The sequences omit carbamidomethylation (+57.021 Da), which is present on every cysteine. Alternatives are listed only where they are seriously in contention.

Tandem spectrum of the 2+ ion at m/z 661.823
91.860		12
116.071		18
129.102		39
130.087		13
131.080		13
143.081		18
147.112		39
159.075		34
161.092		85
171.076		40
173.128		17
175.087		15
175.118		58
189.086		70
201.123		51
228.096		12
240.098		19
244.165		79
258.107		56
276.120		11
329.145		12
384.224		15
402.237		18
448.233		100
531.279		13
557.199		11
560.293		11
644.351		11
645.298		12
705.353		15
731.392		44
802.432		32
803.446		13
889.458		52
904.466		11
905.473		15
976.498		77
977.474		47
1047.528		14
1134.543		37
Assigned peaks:
y1 +K	147.112
y2 +P	244.165
y4 +GT	402.237
y5 +E	531.279
y6 +L	644.351
y7 +S	731.392
y8 +A	802.432
y9 +S	889.458
y10 +S	976.498
y11 +A	1047.528
y12 +S	1134.543
b2 +TS	189.086
b3 +S	276.120
y1-H2O	129.102
y1-NH3	130.087
y4-H2O	384.224
b2-H2O	171.076
b3-H2O	258.107
b4-H2O	329.145
a2	161.092
internal-SA-CO	131.080
internal-SA	159.075
internal-SL-CO	173.128
internal-SL	201.123
Candidate sequences:
- TSSASSASLEGTPK (99%)
Share of listed intensity explained: 69%
Backbone bonds with an ion: 11 of 13
Source protein: Phosphatidylinositol 4-kinase PIK1 (PIK1, P39104)
Location: 377-390
Protein's organism: Saccharomyces cerevisiae
Observed mass: 1321.631 Da

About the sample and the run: Origin (species): Saccharomyces cerevisiae. Recorded for this sample: strain: S288c (ATCC 204508); material: tryptic digest of whole cells with spiked-in protein digests; spike-in mixture: sample 1. Peptides were produced with trypsin as the protease. Instrument: Q Exactive (fragmentation by HCD).